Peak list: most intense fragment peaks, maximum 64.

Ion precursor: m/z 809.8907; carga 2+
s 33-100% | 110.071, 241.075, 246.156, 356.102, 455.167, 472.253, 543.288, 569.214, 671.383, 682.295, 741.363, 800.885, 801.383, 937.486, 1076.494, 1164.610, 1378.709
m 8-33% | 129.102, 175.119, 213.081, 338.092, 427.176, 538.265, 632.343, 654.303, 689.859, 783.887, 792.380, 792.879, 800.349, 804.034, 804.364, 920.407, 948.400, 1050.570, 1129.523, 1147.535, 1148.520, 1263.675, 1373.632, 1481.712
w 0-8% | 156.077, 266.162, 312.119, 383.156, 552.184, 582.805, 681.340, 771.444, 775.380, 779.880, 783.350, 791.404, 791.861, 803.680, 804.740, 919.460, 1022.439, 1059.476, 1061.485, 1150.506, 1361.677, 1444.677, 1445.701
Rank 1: HCDVNIEHKAPEAR (almost certain)
Modified residues: none; Backbone bonds with an ion: 11 of 13; Measured neutral mass: 1617.767 Da; Order taken from the database: E7-H8, P11-E12
Peak identities:
110.07,immonium H
175.12,y1
213.08,a2
241.08,b2
246.16,y2
266.16,internal HK
338.09,b3-18
356.10,b3
427.18,a4
455.17,b4
472.25,y4
543.29,y5
552.18,b5-17
569.21,b5
582.81,y10^2
632.34,y11^2
654.30,a6
671.38,y6
681.34,y12-17^2
682.30,b6
689.86,y12^2
741.36,y13^2
800.89,parent-18^2
801.38,parent-17^2
920.41,a8
937.49,y8
948.40,b8
1050.57,y9
1059.48,b9-17
1076.49,b9
1129.52,b10-18
1147.54,b10
1164.61,y10
1263.68,y11
1361.68,y12-17
1373.63,b12
1378.71,y12
1481.71,y13

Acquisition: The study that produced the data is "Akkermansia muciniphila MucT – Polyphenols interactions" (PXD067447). The sample derives from Akkermansia muciniphila ATCC BAA-835. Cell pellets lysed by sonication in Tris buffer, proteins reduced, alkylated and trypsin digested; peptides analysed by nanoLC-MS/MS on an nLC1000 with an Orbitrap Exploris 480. Cleavage enzyme: trypsin. The spectra come from Orbitrap Exploris 480, and fragmentation was by HCD.